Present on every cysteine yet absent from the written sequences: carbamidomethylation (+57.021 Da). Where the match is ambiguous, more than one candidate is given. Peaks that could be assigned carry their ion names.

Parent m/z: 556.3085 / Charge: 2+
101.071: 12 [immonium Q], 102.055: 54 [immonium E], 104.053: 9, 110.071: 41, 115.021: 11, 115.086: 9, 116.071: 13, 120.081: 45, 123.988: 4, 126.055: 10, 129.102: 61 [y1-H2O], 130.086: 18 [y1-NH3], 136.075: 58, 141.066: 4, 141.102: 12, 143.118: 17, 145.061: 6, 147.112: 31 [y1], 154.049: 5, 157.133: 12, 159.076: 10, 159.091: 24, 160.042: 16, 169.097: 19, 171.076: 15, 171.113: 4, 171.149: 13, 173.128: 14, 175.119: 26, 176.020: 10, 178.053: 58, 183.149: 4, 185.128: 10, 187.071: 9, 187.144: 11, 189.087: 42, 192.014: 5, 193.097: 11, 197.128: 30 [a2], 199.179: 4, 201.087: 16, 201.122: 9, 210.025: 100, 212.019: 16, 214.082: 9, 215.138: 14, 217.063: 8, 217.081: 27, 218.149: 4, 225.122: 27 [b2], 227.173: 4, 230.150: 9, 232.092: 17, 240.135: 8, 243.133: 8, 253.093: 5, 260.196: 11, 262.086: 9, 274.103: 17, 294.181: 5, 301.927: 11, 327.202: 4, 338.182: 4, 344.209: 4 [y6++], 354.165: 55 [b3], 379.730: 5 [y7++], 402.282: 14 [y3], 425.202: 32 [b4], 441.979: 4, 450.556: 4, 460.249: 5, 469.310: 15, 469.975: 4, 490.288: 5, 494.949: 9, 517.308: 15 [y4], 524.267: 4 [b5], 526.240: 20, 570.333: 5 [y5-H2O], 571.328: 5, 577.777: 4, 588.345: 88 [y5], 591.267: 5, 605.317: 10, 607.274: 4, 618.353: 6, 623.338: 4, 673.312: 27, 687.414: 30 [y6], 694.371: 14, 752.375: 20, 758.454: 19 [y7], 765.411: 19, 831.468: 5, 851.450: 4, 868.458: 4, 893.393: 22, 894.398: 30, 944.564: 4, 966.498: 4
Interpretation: (-17.03)-QLEAVADRVK (confident)
Chemical formula: C48H82N14O16 | Precursor mass error: -0.8 ppm | From protein: Ubiquinone biosynthesis monooxygenase COQ6, mitochondrial (Coq6, Q8R1S0) | Residues: 163-172 | Observed mass: 1110.602 Da | Order not shown by the fragments: Q1-L2, R8-V9
Likely co-fragmented peptide: SEGYFGMYR [z=2] - 175.119 = y1; 217.081 = b2; 274.103 = b3; 338.182 = y2; 526.240 = y4; 673.312 = y5; 893.393 = y7

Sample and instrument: The study covers Homo sapiens and Mus musculus. Proteins were cut into peptides with trypsin. Acquired on Q Exactive.